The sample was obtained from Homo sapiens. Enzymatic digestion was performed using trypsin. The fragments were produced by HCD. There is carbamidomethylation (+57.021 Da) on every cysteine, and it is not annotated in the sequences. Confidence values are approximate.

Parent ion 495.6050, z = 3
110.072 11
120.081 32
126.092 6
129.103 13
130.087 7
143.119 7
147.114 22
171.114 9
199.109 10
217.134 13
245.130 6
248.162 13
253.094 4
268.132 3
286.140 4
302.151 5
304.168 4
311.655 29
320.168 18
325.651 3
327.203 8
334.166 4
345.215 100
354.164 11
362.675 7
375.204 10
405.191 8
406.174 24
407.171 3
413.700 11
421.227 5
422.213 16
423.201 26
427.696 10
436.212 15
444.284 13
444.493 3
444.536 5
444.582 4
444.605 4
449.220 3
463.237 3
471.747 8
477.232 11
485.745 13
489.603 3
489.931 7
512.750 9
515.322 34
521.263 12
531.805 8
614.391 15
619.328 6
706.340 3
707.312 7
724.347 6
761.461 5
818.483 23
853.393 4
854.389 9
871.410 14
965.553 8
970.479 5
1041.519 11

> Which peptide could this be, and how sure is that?
(ac)-KDHPFGFVAVPTK
Probability correct: 0.99

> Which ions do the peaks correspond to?
147.114  y1
248.162  y2
345.215  y3
444.284  y4
515.322  y5
614.391  y6
761.461  y7
818.483  y8
965.553  y9
531.805  y10^2+
171.114  b1
286.140  b2
423.201  b3
334.166  b5^2+
724.347  b6
362.675  b6^2+
871.410  b7
436.212  b7^2+
970.479  b8
485.745  b8^2+
1041.519  b9
521.263  b9^2+
619.328  b11^2+
129.103  y1-H2O
130.087  y1-NH3
327.203  y3-H2O
268.132  b2-H2O
405.191  b3-H2O
406.174  b3-NH3
325.651  b5-NH3^2+
706.340  b6-H2O
707.312  b6-NH3
354.164  b6-NH3^2+
854.389  b7-NH3
427.696  b7-NH3^2+
477.232  b8-NH3^2+
512.750  b9-NH3^2+
143.119  a1
489.603  p-H2O^3+
489.931  p-NH3^3+
199.109  internal-PT
217.134  internal-PF-CO
245.130  internal-PF
253.094  internal-DH
302.151  internal-PFG
304.168  internal-GFV
375.204  internal-GFVA
449.220  internal-PFGF
110.072  H immonium
120.081  F immonium

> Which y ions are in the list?
y1, y2, y3, y4, y5, y6, y7, y8, y9 and y10.

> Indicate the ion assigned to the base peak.
The peak at m/z 345.215 comes from y3, that is, the last 3 residues (PTK), charge 1+.